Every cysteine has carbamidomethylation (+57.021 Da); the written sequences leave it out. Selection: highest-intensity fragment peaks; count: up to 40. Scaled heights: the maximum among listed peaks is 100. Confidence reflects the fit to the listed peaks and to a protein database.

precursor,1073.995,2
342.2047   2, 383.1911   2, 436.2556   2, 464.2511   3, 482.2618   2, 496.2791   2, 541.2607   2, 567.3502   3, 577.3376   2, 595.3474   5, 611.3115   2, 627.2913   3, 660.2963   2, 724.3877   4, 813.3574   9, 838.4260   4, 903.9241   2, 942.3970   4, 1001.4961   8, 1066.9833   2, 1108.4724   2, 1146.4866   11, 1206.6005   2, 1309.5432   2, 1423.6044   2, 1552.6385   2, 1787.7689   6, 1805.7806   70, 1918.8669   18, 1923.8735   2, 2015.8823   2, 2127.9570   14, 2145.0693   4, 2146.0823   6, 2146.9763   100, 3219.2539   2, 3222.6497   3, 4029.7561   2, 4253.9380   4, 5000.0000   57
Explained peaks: y5 (627.2913), y7 (813.3574), y8 (942.3970), y10 (1146.4866), y11 (1309.5432), y12 (1423.6044), y13 (1552.6385), y16 (1805.7806), y17 (1918.8669), b3 (342.2047), b5 (496.2791), b6 (595.3474), b7 (724.3877), b8 (838.4260), b9 (1001.4961), y16-H2O (1787.7689), y18-H2O (2015.8823), b6-H2O (577.3376), a6 (567.3502), precursor (2146.9763), internal DLPG (383.1911), internal PGVENY (660.2963)
Assignment: IDLPGVENYGFEGESSFMR (almost certain, 99%)
Modified residues: none | Formula: C95H139N23O32S | Calculated mass: 2145.9677 Da | Matched intensity: 70% | Backbone bonds with an ion: 10 of 18 | Neutral mass: 2145.975 Da

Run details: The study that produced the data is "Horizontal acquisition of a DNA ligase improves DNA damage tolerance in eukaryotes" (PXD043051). Sampled organism(s): Adineta vaga. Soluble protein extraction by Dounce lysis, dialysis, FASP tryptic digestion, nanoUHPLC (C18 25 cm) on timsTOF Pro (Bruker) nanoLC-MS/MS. The sample was digested using trypsin. Mass spectrometer used: timsTOF Pro.